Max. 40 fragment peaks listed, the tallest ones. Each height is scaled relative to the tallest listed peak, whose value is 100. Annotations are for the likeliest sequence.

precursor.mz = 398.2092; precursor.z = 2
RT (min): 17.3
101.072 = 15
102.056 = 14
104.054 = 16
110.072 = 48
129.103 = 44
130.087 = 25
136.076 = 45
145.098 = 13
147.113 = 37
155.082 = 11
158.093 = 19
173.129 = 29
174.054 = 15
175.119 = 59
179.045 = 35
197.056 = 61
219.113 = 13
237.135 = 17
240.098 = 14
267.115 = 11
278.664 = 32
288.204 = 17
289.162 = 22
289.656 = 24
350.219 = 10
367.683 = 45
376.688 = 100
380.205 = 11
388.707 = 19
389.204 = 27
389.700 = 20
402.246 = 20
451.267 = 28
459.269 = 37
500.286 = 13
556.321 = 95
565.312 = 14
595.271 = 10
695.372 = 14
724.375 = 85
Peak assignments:
y1 +R: 175.119
y2 +N: 289.162
y3 +L: 402.246
y4 +G: 459.269
y5 +P: 556.321
y5++: 278.664
y7 +E[-18.0106]G: 724.375
b3 +AE[-18.0106]G: 240.098
y1-NH3: 158.093
a2: 155.082
precursor-H2O++: 389.204
precursor-NH3++: 389.700
Proposed peptide: AE[-18.0106]GPGLNR [85%]
Modifications: dehydration on E2
Mass error: +0.4 ppm
Matched intensity: 37%
Bonds covered: 6 of 7
Protein's organism: Homo sapiens

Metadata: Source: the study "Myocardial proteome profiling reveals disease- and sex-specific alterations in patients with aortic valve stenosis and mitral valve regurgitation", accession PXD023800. Biological source: Homo sapiens. The sample: run type: pooled QC; method: Q Exactive HF-X, label-free data-dependent acquisition, unfractionated. Protease for the digest: trypsin. Acquired with HCD fragmentation.